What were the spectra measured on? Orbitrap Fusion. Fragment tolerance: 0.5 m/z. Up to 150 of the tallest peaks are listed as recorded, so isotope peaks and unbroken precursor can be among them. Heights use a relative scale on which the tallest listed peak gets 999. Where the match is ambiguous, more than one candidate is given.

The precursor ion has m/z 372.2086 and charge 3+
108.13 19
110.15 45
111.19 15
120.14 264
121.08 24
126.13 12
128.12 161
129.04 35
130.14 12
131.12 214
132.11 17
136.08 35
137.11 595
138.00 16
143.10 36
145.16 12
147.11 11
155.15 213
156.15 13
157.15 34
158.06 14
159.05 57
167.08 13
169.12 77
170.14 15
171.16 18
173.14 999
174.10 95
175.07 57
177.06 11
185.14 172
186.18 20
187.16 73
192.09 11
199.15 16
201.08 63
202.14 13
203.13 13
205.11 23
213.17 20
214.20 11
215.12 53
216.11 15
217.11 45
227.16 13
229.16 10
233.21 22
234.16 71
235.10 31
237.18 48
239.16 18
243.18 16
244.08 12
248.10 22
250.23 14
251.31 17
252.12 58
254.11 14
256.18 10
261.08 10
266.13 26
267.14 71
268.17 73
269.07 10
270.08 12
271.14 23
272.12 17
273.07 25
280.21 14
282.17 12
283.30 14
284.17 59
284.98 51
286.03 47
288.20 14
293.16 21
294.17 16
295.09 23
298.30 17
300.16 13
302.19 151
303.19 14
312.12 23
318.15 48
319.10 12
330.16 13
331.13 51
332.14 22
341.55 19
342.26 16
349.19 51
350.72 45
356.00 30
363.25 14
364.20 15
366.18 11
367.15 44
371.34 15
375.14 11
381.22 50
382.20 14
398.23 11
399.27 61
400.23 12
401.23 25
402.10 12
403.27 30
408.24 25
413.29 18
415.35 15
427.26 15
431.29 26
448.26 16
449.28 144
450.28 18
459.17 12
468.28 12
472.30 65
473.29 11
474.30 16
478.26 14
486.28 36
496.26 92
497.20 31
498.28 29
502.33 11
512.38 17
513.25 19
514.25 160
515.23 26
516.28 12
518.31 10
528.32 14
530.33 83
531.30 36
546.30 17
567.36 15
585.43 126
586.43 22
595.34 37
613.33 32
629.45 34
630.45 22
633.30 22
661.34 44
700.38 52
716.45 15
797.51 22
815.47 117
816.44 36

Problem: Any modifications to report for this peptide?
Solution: Yes, it is modified: a heavy SILAC label on K6 and a heavy SILAC label on K9.

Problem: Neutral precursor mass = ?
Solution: The m/z less the proton mass (1.00728), all multiplied by 3, is 1113.604 Da.

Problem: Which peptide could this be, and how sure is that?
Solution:
1. SIVDDK[Label:13C(6)15N(2)]FFK[Label:13C(6)15N(2)]	firm

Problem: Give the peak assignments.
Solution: 173.14 = a2, 137.11 = y1-H2O, 120.14 = imm. F, 155.15 = y1, 514.25 = y8++, 302.19 = y2, 449.28 = y3, 585.43 = y4, 815.47 = y6, 530.33 = b5, 201.08 = b2, 700.38 = y5, 350.72 = y5++, 531.30 = b5 iso1, 816.44 = y6 iso1, 431.29 = y3-H2O, 408.24 = y6++, 586.43 = y4 iso1, 293.16 = y4++, 450.28 = y3 iso1